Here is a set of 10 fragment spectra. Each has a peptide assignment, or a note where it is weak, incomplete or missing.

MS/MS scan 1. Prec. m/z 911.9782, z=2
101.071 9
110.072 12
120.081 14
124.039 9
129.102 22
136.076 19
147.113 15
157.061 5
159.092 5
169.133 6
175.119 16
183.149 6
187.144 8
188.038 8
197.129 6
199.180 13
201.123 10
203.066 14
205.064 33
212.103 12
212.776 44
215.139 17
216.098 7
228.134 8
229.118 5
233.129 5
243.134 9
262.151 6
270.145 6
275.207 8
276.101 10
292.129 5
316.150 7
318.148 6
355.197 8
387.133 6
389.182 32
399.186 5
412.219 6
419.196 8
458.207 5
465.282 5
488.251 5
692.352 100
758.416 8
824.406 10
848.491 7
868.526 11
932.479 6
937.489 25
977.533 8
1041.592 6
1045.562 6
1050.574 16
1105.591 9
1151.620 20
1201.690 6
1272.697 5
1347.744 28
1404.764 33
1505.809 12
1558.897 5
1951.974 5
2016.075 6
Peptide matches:
* GM(+15.99)LTGPVTILNW(+15.99)SFVR (confidence 70%)
* other (confidence 30%)
Peak labels:
  120.081 imm(F)
  159.092 imm(W)
  169.133 internal-PV-28
  175.119 y1
  187.144 internal-LT-28
  197.129 internal-PV
  201.123 internal-VT
  205.064 b2
  215.139 internal-LT
  228.134 internal-LN
  318.148 b3
  355.197 b4-64
  412.219 b5-64
  419.196 b4
  458.207 b5-18
  692.352 y5-18
  824.406 y6
  937.489 y7
  1050.574 y8
  1151.620 y9
  1347.744 y11
  1404.764 y12
  1505.809 y13

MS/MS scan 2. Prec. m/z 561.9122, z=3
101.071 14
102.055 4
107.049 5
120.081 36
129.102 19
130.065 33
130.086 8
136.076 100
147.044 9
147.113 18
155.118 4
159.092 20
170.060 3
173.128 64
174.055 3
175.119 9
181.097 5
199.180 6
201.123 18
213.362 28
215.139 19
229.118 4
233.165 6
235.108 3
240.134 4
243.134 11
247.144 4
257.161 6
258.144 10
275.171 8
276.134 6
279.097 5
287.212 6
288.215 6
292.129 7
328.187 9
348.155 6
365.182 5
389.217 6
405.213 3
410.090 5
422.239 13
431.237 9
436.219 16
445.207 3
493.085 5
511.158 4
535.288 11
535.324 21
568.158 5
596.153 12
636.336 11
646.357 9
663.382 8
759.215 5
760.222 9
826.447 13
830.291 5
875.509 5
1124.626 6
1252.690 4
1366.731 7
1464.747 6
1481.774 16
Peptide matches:
* IENGEYVYQLFQK + an iron(III) ion in place of three protons (+52.911 Da) (site open) (confidence 90%)
Peak labels:
  101.071 imm(Q)
  102.055 imm(E)
  120.081 imm(F)
  129.102 y1-18
  130.086 y1-17
  136.076 imm(Y)
  147.113 y1
  215.139 a2
  243.134 b2
  257.161 y2-18
  258.144 y2-17
  275.171 y2
  389.217 internal-QLF
  405.213 y3-17
  422.239 y3
  535.324 y4
  568.158 a5
  596.153 b5
  646.357 y5-17
  663.382 y5
  759.215 b6
  826.447 y6

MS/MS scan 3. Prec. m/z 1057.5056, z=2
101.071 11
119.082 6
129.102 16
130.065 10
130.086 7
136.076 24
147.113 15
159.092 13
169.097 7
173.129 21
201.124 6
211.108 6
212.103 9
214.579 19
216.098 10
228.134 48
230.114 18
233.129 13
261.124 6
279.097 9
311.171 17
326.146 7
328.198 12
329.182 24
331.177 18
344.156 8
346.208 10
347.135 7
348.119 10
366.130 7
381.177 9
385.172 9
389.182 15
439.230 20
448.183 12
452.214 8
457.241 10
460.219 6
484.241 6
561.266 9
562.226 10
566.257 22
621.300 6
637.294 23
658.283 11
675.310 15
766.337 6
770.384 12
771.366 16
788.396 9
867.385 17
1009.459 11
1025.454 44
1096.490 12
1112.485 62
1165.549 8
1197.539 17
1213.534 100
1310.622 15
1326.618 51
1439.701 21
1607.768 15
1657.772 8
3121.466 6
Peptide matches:
* NLVSWTSIISGYAM(+15.99)HGM(+31.99)AK (confidence 15%)
* NLVSWTSIISGYAMH(+15.99)GM(+31.99)AK (confidence 10%)
* other (confidence 75%)
The site of the modification is ambiguous.
Peak labels for the first candidate:
  129.102 y1-18
  130.086 y1-17
  136.076 imm(Y)
  147.113 y1
  159.092 imm(W)
  201.124 y2-17
  211.108 b2-17
  228.134 b2
  381.177 y3
  770.384 b7-18
  771.366 b7-17
  788.396 b7
  1213.534 y11
  1326.618 y12

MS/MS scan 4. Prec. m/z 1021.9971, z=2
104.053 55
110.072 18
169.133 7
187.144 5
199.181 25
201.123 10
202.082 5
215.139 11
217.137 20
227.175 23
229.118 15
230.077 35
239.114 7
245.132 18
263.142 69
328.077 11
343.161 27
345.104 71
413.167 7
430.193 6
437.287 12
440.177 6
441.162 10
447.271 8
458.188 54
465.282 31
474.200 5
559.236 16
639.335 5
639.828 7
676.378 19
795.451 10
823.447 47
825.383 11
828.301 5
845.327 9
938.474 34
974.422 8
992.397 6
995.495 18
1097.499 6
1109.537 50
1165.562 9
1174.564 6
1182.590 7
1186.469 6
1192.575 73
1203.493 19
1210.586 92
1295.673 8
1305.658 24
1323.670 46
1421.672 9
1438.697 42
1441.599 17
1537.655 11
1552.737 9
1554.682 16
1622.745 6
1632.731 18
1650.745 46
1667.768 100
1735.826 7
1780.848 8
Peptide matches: unknown

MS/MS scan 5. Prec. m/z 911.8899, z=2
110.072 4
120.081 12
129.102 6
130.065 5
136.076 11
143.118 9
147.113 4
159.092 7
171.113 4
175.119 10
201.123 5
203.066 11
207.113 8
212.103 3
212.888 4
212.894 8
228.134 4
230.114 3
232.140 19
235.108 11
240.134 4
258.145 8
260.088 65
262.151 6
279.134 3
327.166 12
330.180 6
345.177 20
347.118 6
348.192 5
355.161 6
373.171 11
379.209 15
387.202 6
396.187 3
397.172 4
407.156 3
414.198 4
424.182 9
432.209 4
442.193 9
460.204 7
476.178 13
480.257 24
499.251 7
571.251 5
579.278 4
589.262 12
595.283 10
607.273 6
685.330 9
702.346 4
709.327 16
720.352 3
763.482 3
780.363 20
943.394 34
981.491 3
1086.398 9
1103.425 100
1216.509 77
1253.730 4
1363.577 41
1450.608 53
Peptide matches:
* SDGLSFLC(+57.02)M(+31.99)ANDTFGR (confidence 90%)
Order not shown by the fragments: S1-D2
Peak labels:
  120.081 imm(F)
  143.118 internal-GL-28
  171.113 internal-GL
  175.119 y1
  201.123 internal-LS
  203.066 b2
  207.113 internal-SF-28
  232.140 y2
  235.108 internal-SF
  240.134 internal-GLS-18
  258.145 internal-GLS
  260.088 b3
  330.180 internal-LSF-18
  345.177 a4
  348.192 internal-LSF
  355.161 b4-18
  373.171 b4
  379.209 y3
  432.209 a5
  442.193 b5-18
  460.204 b5
  480.257 y4
  579.278 a6
  589.262 b6-18
  595.283 y5
  607.273 b6
  702.346 b7-18
  709.327 y6
  720.352 b7
  780.363 y7
  943.394 y8
  1086.398 y9-17
  1103.425 y9
  1216.509 y10
  1363.577 y11
  1450.608 y12

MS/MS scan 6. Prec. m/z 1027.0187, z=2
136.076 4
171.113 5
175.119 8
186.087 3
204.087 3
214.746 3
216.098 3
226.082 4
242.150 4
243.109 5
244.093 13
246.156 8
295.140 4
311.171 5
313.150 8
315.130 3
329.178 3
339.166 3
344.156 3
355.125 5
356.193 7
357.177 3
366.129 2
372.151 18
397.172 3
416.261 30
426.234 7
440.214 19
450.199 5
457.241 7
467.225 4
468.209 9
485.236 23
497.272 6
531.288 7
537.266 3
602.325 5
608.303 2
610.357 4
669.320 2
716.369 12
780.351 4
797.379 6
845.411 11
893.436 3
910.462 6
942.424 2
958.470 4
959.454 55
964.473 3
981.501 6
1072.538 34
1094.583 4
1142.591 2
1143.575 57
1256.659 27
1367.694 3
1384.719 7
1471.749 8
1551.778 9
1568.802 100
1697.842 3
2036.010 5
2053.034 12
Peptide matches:
* IGANEPSQLAINENAN(+0.98)GLAR (confidence 99%)
Order not shown by the fragments: I1-G2, G17-L18
Peak labels:
  171.113 b2
  175.119 y1
  186.087 internal-AN
  216.098 internal-SQ
  226.082 internal-NE-18
  242.150 b3
  243.109 internal-GAN
  244.093 internal-NE
  246.156 y2
  295.140 internal-PSQ-18
  313.150 internal-PSQ
  315.130 internal-ANE
  339.166 b4-17
  356.193 b4
  357.177 internal-INE
  372.151 internal-GANE
  416.261 y4
  426.234 internal-PSQL
  457.241 a5
  467.225 b5-18
  468.209 b5-17
  485.236 b5
  497.272 internal-PSQLA
  531.288 y5
  602.325 y6
  610.357 internal-PSQLAI
  669.320 b7
  716.369 y7
  780.351 b8-17
  797.379 b8
  845.411 y8
  893.436 b9-17
  910.462 b9
  942.424 y9-17
  959.454 y9
  964.473 b10-17
  981.501 b10
  1072.538 y10
  1094.583 b11
  1143.575 y11
  1256.659 y12
  1367.694 y13-17
  1384.719 y13
  1471.749 y14
  1551.778 y15-17
  1568.802 y15
  1697.842 y16
  2053.034 precursor

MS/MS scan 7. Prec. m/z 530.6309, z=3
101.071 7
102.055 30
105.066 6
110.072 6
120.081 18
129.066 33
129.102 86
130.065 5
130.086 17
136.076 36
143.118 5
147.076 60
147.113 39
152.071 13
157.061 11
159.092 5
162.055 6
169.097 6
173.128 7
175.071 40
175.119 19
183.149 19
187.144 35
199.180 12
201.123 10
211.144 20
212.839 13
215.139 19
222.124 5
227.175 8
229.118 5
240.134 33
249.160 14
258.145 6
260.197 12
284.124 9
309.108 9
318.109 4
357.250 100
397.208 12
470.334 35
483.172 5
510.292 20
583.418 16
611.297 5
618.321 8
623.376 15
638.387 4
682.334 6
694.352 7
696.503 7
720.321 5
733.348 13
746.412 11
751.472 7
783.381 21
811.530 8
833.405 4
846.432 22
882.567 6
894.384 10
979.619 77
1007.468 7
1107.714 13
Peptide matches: no reliable match

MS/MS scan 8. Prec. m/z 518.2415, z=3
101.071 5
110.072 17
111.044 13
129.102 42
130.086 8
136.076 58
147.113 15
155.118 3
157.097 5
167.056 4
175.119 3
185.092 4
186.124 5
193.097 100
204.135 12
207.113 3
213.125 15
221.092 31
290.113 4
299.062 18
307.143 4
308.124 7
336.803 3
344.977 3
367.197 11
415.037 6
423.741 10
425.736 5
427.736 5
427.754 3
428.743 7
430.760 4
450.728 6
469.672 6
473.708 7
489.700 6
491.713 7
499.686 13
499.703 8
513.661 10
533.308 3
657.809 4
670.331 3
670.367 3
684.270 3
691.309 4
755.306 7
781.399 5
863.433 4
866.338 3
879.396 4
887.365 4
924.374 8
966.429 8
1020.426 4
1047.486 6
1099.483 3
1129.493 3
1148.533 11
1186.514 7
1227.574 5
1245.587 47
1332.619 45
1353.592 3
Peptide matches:
* KAYGIHQATEM(+15.99)C(+57.02)K (confidence 75%)
* other (confidence 25%)
Peak labels:
  101.071 imm(Q)
  110.072 imm(H)
  129.102 y1-18
  130.086 y1-17
  136.076 imm(Y)
  147.113 y1
  290.113 y2-17
  307.143 y2
  533.308 b5
  670.367 b6
  684.270 y5
  691.309 y6-64
  755.306 y6
  781.399 b7-17
  866.338 y7-17
  1020.426 y8
  1353.592 y11

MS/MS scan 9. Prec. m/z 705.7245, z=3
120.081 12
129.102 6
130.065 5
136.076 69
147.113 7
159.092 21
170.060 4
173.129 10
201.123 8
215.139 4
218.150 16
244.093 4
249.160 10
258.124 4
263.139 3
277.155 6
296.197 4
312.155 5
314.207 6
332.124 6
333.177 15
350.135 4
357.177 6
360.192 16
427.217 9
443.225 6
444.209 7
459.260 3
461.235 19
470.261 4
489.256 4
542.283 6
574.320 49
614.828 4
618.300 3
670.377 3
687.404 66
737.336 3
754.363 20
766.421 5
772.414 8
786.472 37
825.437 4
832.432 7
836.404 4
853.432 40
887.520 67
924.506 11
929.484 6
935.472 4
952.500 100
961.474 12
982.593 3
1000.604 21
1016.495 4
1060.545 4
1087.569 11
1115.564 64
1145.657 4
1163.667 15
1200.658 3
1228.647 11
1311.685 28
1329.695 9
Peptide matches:
* WAQRPDVVYLTVLLQDAK (confidence 75%)
* other (confidence 25%)
Peak labels:
  129.102 y1-18
  136.076 imm(Y)
  147.113 y1
  159.092 imm(W)
  201.123 y2-17
  215.139 internal-LT
  218.150 y2
  244.093 internal-QD
  249.160 internal-YL-28
  258.124 b2
  263.139 internal-VY
  277.155 internal-YL
  296.197 internal-LTV-18
  312.155 internal-PDV
  314.207 internal-LTV
  333.177 y3
  357.177 internal-LQD
  427.217 b7(2+)
  443.225 y4-18
  444.209 y4-17
  461.235 y4
  470.261 internal-LLQD
  542.283 b4
  574.320 y5
  614.828 b10(2+)
  670.377 y6-17
  687.404 y6
  737.336 b6-17
  754.363 b6
  786.472 y7
  825.437 a7
  836.404 b7-17
  853.432 b7
  887.520 y8
  924.506 a8
  935.472 b8-17
  952.500 b8
  982.593 y9-18
  1000.604 y9
  1087.569 a9
  1115.564 b9
  1145.657 y10-18
  1163.667 y10
  1200.658 a10
  1228.647 b10
  1311.685 b11-18
  1329.695 b11

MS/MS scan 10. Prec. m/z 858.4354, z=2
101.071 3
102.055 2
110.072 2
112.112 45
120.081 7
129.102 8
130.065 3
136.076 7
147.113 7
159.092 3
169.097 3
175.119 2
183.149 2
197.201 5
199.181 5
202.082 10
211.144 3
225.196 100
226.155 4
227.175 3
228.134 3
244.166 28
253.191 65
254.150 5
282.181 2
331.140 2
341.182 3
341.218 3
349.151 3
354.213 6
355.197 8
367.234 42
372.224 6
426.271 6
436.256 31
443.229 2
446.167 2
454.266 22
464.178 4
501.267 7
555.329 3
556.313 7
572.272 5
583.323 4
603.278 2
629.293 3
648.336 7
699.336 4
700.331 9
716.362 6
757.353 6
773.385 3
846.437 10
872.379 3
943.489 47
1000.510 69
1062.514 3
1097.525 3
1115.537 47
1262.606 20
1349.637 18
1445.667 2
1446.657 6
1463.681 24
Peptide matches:
* (+26.02)-LLNSFDGPPTFEQPK (confidence 75%)
* other (confidence 25%)
Peak labels:
  101.071 imm(Q)
  102.055 imm(E)
  112.112 a1
  120.081 imm(F)
  129.102 y1-18
  147.113 y1
  202.082 internal-NS
  225.196 a2
  226.155 y2-18
  228.134 internal-LN
  244.166 y2
  253.191 b2
  331.140 internal-NSF-18
  349.151 internal-NSF
  354.213 y3-18
  355.197 y3-17
  367.234 b3
  372.224 y3
  426.271 a4
  436.256 b4-18
  443.229 internal-PPTF
  454.266 b4
  464.178 internal-NSFD
  501.267 y4
  572.272 internal-PPTFE
  583.323 b5-18
  603.278 internal-PTFEQ
  648.336 y5
  699.336 b6-17
  700.331 internal-PPTFEQ
  716.362 b6
  773.385 b7
  846.437 y7
  943.489 y8
  1000.510 y9
  1097.525 y10-18
  1115.537 y10
  1262.606 y11
  1349.637 y12
  1445.667 y13-18
  1446.657 y13-17
  1463.681 y13

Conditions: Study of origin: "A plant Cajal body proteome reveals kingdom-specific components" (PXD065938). The sample was sourced from Nicotiana benthamiana. Digestion was done with trypsin. Charge deconvolution was applied to those fragments whose charge was readable.